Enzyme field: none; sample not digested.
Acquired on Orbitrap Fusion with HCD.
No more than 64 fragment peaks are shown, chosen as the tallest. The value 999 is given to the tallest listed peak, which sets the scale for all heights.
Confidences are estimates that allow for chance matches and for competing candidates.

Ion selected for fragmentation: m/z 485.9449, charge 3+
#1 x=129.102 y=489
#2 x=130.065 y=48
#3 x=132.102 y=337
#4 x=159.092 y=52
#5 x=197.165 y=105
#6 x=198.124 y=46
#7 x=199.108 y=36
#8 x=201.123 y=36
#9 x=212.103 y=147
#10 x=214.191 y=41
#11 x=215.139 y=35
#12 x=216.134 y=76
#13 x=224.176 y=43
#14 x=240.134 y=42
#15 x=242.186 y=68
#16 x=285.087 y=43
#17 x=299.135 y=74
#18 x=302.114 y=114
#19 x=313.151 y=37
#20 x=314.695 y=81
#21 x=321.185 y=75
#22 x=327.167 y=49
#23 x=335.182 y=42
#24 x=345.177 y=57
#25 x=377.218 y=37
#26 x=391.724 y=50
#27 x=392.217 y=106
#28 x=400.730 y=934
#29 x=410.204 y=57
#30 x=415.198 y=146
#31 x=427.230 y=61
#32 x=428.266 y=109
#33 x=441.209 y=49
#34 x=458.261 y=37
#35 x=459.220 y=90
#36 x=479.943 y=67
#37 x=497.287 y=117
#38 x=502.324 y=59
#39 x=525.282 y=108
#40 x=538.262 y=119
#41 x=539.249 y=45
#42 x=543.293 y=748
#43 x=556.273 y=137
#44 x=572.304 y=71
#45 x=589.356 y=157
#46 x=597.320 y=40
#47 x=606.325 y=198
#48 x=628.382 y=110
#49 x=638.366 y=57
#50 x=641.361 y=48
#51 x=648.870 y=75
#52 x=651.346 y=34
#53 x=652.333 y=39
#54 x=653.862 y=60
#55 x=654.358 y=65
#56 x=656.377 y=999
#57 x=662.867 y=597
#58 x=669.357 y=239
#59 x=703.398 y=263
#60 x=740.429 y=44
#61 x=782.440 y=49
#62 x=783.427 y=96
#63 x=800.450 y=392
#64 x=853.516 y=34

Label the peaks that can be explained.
[(656.377, "b5"), (400.730, "y7(2+)"), (543.293, "b4"), (662.867, "b11(2+)"), (800.450, "y7"), (132.102, "y1"), (703.398, "y6"), (669.357, "internal PNSKEI"), (606.325, "b10(2+)"), (589.356, "y5"), (212.103, "internal PN"), (415.198, "internal LWD"), (556.273, "internal PNSKE"), (302.114, "internal WD"), (628.382, "a5"), (428.266, "b3"), (525.282, "b4-H2O"), (392.217, "y7-NH3(2+)"), (783.427, "y7-NH3"), (459.220, "internal NSKE"), (216.134, "internal SK"), (299.135, "internal PNS"), (242.186, "b2"), (479.943, "precursor-H2O(3+)"), (654.358, "b11-NH3(2+)"), (427.230, "internal PNSK"), (653.862, "b11-H2O(2+)"), (502.324, "y4"), (345.177, "internal SKE"), (638.366, "b5-H2O"), (159.092, "imm(W)"), (391.724, "y7-H2O(2+)"), (327.167, "internal SKE-H2O"), (782.440, "y7-H2O"), (198.124, "internal SK-H2O"), (224.176, "b2-H2O"), (214.191, "a2"), (597.320, "b10-H2O(2+)"), (458.261, "internal SKEI"), (377.218, "b6(2+)")]

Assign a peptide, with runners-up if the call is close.
KLWDIPNSKEIL
Assignment confidence: near certain, 99%

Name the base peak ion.
m/z 656.377 represents b5, namely the first 5 residues (KLWDI), charge 1+.